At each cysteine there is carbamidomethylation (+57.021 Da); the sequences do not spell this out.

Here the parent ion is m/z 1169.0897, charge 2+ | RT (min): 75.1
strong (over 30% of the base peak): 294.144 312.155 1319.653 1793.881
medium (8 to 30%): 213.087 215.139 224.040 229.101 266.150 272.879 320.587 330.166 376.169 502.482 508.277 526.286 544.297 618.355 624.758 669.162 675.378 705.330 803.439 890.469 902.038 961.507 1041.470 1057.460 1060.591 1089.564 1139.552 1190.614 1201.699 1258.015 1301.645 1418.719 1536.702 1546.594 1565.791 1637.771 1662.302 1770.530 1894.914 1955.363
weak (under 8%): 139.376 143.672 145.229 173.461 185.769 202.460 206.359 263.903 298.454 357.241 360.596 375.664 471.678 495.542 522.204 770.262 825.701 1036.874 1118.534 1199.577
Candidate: [Acetyl]-STVLTPMFVETQASQGTLQTR
Match probability: 99%
Modifications: acetylation on the N-terminus
Elemental formula: C100H165N27O35S
Monoisotopic mass: 2336.1682 Da
Mass error: -1.4 ppm
Intensity explained: 56%
Organism: Homo sapiens
Order not shown by the fragments: S1-V3, L4-T5, P6-M7, T17-R21
Annotation:
ion	m/z
b2-H2O	213.087
internal-LT	215.139
internal-PM	229.101
b3-H2O	312.155
b3	330.166
internal-PMF	376.169
b5-H2O	526.286
b5	544.297
y5	618.355
y6	675.378
internal-PMFVET	705.330
y7	803.439
y8	890.469
y9	961.507
y10	1089.564
y11	1190.614
y12-H2O	1301.645
y12	1319.653
y13	1418.719
y14	1565.791
y16	1793.881

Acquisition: Species sampled: Homo sapiens. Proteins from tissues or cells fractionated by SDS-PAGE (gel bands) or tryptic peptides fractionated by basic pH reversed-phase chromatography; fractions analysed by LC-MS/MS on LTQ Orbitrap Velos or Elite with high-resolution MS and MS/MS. Experimental condition: clinical group: histologically normal; time: adult; material: ovary; extract: SDS-PAGE gel protein fractionation; method: gel fractionation, LTQ Orbitrap Elite; fraction: 03. Digestion protease: trypsin. Fragmentation technique: HCD.